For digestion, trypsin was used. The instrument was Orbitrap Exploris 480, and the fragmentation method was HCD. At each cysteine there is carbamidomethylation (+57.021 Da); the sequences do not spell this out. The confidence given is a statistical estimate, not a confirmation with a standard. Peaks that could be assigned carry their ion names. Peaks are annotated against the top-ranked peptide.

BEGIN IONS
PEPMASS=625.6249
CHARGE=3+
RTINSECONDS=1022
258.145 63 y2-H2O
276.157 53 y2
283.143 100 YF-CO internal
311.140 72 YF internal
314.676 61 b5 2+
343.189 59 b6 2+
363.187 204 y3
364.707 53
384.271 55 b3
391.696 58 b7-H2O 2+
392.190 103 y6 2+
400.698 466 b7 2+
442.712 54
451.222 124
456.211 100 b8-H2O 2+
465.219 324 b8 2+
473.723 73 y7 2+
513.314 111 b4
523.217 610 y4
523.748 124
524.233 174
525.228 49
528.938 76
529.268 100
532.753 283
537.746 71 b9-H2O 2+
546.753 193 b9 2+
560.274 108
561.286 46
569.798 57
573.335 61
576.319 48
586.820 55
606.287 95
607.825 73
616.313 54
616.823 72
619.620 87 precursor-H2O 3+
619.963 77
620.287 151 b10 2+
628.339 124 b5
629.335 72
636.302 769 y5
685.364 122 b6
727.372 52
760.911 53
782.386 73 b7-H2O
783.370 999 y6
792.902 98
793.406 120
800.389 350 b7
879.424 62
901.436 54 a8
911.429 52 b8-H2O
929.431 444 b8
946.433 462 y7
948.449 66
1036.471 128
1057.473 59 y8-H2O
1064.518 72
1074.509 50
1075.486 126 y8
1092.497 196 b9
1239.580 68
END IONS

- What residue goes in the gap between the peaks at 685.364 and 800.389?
  The step is 115.025; aspartate (D) has residue mass 115.027 and matches it.

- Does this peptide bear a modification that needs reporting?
  Modifications to report: none.

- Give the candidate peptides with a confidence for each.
  RKVEDGDEYFICSEK (confident, 99%)

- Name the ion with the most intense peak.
  The peak at m/z 783.370 comes from y6, that is, the last 6 residues (FICSEK), charge 1+.

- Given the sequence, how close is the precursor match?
  From the calculated m/z, 625.6245, an error of +0.7 ppm follows.

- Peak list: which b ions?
  b3, b4, b5, b6, b7, b8, b9 and b10.

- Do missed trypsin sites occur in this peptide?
  Cleavage did not occur after R1 and K2; the total is 2.